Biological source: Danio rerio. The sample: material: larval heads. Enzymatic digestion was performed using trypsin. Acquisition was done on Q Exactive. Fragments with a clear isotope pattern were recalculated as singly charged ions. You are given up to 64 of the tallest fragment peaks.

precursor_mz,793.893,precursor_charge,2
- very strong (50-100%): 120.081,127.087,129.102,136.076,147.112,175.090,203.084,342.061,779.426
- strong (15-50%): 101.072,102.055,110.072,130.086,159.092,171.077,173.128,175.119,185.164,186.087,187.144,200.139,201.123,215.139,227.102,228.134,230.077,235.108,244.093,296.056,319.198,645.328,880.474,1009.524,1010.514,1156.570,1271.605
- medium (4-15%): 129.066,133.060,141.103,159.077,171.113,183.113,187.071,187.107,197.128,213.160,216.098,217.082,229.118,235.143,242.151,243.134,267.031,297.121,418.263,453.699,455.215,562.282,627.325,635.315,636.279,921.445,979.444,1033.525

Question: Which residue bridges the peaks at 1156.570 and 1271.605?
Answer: Subtraction gives 115.035, which matches the residue mass of aspartate (D) (115.027).

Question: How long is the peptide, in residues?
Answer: 14 residues long.

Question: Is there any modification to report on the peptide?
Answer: No.

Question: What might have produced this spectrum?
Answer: AMLDFETPTYVTAK
Conf.: 99%
Alternatives: none

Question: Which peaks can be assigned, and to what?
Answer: 102.055 [E immonium], 120.081 [F immonium], 129.102 [y1-H2O], 130.086 [y1-NH3], 136.076 [Y immonium], 147.112 [y1], 175.090 [a2], 200.139 [y2-H2O], 201.123 [y2-NH3], 203.084 [b2], 319.198 [y3], 418.263 [y4], 562.282 [internal PTYVT], 779.426 [y7], 880.474 [y8], 1009.524 [y9], 1156.570 [y10], 1271.605 [y11]

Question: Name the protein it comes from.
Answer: Nebulin isoform X1 (neb, A0AC58GGB3), residues 5669 to 5682.